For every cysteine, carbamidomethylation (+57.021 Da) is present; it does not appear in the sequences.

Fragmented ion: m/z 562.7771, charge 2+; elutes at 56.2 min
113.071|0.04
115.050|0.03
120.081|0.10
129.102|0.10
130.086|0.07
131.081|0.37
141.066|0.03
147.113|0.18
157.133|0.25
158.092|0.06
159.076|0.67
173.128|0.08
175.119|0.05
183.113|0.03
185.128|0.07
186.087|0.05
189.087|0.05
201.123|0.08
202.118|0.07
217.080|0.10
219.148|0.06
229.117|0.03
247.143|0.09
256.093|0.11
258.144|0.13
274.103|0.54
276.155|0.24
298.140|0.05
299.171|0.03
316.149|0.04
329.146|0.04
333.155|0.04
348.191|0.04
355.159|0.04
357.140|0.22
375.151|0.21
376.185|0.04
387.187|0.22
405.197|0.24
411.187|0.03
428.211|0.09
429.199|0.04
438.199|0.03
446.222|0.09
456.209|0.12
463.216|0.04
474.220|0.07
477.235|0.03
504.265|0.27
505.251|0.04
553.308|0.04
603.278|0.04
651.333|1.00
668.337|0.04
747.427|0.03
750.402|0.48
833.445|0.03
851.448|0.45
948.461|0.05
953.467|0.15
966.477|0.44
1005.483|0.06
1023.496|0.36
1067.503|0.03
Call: TGDTVFVEEK (0.99)
Modifications: none; Intensity explained: 85%; Cleavages seen: 9 of 9; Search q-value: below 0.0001
Peak assignments:
147.113 → y1
276.155 → y2
405.197 → y3
504.265 → y4
651.333 → y5
750.402 → y6
851.448 → y7
966.477 → y8
1023.496 → y9
159.076 → b2
274.103 → b3
375.151 → b4
474.220 → b5
129.102 → y1-18
130.086 → y1-17
258.144 → y2-18
387.187 → y3-18
833.445 → y7-18
948.461 → y8-18
1005.483 → y9-18
141.066 → b2-18
256.093 → b3-18
357.140 → b4-18
456.209 → b5-18
603.278 → b6-18
131.081 → a2
446.222 → a5
173.128 → int. TV-28
183.113 → int. TV-18
189.087 → int. DT-28
201.123 → int. TV
217.080 → int. DT
219.148 → int. VF-28
229.117 → int. VE
247.143 → int. VF
298.140 → int. DTV-18
316.149 → int. DTV
348.191 → int. TVF
376.185 → int. FVE
463.216 → int. DTVF
120.081 → imm(F)

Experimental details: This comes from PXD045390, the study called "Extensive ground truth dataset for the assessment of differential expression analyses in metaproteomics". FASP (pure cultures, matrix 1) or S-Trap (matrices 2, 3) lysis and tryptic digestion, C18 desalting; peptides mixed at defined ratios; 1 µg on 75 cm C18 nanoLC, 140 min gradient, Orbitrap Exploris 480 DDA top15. The digestion used trypsin. The peptide ions were fragmented by HCD; the mass spectrometer was Orbitrap Exploris 480.